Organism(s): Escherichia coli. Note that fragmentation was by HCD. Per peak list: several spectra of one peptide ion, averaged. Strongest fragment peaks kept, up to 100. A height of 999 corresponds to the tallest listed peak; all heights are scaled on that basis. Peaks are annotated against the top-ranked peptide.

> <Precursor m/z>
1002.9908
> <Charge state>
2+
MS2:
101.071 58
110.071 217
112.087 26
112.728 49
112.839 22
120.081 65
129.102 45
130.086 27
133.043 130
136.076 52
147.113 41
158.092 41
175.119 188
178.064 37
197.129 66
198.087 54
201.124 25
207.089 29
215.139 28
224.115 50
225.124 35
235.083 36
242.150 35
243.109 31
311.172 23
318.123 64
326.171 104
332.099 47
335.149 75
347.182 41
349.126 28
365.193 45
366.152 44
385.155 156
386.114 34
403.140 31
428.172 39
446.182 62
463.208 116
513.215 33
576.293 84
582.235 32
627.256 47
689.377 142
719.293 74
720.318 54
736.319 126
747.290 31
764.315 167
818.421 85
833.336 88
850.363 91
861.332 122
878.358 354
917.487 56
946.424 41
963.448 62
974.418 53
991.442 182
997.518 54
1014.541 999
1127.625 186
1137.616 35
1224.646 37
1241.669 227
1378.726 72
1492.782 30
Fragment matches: 175.119 [y1 +R], 335.149 [y2 +C[+57.0215]], 463.208 [y3 +Q], 576.293 [y4 +I], 689.377 [y5 +L], 818.421 [y6 +E], 917.487 [y7 +V], 1014.541 [y8 +P], 1127.625 [y9 +I], 1241.669 [y10 +N], 1378.726 [y11 +H], 1492.782 [y12 +N], 225.124 [b2 +E[-18.0106]L], 385.155 [b3 +C[+57.0215]], 513.215 [b4 +Q], 627.256 [b5 +N], 764.315 [b6 +H], 878.358 [b7 +N], 991.442 [b8 +I], 158.092 [y1-NH3], 318.123 [y2-NH3], 446.182 [y3-NH3], 997.518 [y8-NH3], 1224.646 [y10-NH3], 747.290 [b6-NH3], 861.332 [b7-NH3], 974.418 [b8-NH3], 197.129 [a2], 736.319 [a6], 850.363 [a7], 963.448 [a8], 242.150 [int(IQ)], 243.109 [int(QN)], 326.171 [int(PVE)], 365.193 [int(HNI)], 366.152 [int(NHN)], 403.140 [int(C[+57.0215]QN)], 101.071 [immonium Q], 110.071 [immonium H], 112.087 [immonium R-NH3], 133.043 [immonium C(cam)]
Putative peptide: E[-18.0106]LC[+57.0215]QNHNIPVELIQC[+57.0215]R
Certainty: almost certain, 99%
Cleavages seen: 14 of 15; From protein: PTS system galactitol-specific EIIB component (gatB, P37188); Position in protein: 25-40; Species: Escherichia coli; Order not fixed by the main ion series: E1-L2